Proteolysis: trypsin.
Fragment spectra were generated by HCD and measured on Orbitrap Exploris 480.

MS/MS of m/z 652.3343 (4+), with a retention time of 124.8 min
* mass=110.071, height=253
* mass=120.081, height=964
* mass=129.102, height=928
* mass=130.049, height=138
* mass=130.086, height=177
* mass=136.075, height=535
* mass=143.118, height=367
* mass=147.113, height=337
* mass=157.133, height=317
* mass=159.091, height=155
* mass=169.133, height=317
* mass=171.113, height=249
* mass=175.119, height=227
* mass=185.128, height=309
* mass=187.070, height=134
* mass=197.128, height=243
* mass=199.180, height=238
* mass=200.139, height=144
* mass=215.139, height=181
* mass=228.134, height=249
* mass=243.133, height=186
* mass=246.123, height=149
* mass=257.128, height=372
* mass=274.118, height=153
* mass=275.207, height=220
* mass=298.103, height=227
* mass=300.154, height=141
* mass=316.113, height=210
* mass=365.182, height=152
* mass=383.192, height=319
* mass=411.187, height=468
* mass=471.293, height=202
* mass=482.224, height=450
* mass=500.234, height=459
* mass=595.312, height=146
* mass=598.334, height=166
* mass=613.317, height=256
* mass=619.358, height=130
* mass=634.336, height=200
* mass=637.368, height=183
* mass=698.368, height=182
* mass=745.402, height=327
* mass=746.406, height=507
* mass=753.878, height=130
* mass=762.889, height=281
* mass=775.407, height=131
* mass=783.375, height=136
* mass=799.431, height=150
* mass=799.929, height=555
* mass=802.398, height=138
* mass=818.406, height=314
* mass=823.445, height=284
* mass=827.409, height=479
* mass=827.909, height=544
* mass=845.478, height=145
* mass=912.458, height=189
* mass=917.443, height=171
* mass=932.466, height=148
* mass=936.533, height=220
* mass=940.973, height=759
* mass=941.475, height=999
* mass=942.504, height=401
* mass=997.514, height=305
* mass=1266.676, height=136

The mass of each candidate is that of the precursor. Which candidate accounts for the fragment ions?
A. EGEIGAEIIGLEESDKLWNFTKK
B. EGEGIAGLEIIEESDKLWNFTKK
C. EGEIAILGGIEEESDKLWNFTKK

C - EGEIAILGGIEEESDKLWNFTKK.

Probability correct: 90%
Ion assignments:
  120.08 immonium F
  129.10 y1-H2O
  130.09 y1-NH3
  143.12 internal LG-CO
  147.11 y1
  157.13 internal IA-CO
  159.09 immonium W
  171.11 internal LG
  185.13 internal IA
  187.07 b2
  215.14 internal EI-CO
  228.13 internal LGG
  243.13 internal EI
  275.21 y2
  298.10 b3-H2O
  300.15 internal GEI
  316.11 b3
  411.19 b4-H2O
  482.22 b5-H2O
  500.23 b5
  595.31 b6-H2O
  613.32 b6
  619.36 y5-H2O
  637.37 y5
  698.37 y11 2+
  753.88 y12-H2O 2+
  762.89 y12 2+
  818.41 y13-H2O 2+
  823.45 y6
  827.41 y13 2+
  827.91 y13 2+ isotope
  912.46 y15 2+
  932.47 y16-NH3 2+
  936.53 y7
  940.97 y16 2+
  941.48 y16 2+ isotope
  997.51 y17 2+
  1266.68 y10